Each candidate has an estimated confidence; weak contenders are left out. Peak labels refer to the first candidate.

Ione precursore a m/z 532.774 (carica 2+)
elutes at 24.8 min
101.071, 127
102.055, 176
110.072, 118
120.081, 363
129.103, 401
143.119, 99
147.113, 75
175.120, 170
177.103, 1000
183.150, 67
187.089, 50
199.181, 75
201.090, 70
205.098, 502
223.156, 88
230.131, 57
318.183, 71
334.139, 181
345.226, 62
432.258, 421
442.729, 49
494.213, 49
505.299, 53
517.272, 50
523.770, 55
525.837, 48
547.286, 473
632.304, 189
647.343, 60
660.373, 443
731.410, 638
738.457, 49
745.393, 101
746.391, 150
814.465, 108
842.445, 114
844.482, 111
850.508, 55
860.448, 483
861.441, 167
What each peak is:
102.055	immonium E
120.081	immonium F
175.120	y1
177.103	a2
187.089	b2-H2O
201.090	internal EA
205.098	b2
334.139	b3
345.226	y3
432.258	y4
523.770	p-H2O++
547.286	y5
660.373	y6
731.410	y7
842.445	y8-H2O
860.448	y8
Best candidate: GFEALDSGLR
Conf.: confident, 99%
Modifications: none; Explained intensity: 68%; Bond coverage: 7 of 9; Protein: Glycine--tRNA ligase beta subunit (glyS, A0A8S0VYY1)

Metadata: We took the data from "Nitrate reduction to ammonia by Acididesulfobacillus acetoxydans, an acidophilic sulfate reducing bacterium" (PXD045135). The specimen is from Acididesulfobacillus acetoxydans. Conditions of this sample: strain: DSM 29876; material: cells; medium: anoxic basal medium with glycerol and yeast extract; time: mid-exponential phase; treatment: sulfate as electron acceptor (20 mM sulfate). For digestion, trypsin was used. For these measurements the instrument was Orbitrap Exploris 480 and fragmentation was done by HCD.